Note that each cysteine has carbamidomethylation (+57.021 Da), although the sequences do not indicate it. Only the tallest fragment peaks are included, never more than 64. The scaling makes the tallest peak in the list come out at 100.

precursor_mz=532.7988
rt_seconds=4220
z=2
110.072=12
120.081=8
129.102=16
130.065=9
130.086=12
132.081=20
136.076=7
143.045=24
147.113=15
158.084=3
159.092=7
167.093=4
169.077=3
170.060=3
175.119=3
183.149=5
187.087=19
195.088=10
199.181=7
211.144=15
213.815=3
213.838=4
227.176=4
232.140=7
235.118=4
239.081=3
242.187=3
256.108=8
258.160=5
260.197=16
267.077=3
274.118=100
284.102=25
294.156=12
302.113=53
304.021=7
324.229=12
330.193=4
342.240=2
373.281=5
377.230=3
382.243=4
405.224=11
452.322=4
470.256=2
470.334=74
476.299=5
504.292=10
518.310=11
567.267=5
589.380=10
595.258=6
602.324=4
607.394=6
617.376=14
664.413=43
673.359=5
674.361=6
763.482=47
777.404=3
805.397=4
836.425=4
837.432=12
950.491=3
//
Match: DWVGHPLLK
How sure: 0.99
Alternative assignments: none found
Mass error: +1.5 ppm; Intensity explained: 70%; Cleavages seen: 7 of 8; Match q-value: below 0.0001; Protein's organism: Helicobacter cinaedi
Annotated peaks: 147.113 -> y1, 260.197 -> y2, 373.281 -> y3, 470.334 -> y4, 607.394 -> y5, 664.413 -> y6, 763.482 -> y7, 382.243 -> y7 2+, 302.113 -> b2, 595.258 -> b5, 805.397 -> b7, 129.102 -> y1-H2O, 130.086 -> y1-NH3, 242.187 -> y2-H2O, 452.322 -> y4-H2O, 284.102 -> b2-H2O, 274.118 -> a2, 567.267 -> a5, 777.404 -> a7, 167.093 -> internal GH-CO, 183.149 -> internal PL-CO, 195.088 -> internal GH, 199.181 -> internal LL-CO, 211.144 -> internal PL, 227.176 -> internal LL, 235.118 -> internal HP, 294.156 -> internal VGH, 324.229 -> internal PLL, 405.224 -> internal GHPL, 110.072 -> immonium H, 159.092 -> immonium W

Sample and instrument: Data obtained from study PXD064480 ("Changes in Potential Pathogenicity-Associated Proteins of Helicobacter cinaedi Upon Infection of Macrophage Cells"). Species of origin: Helicobacter cinaedi CCUG 18818 = ATCC BAA-847. Sample conditions: strain: ATCC BAA-847. Enzymatic digestion was performed using trypsin. Recorded on Q Exactive HF.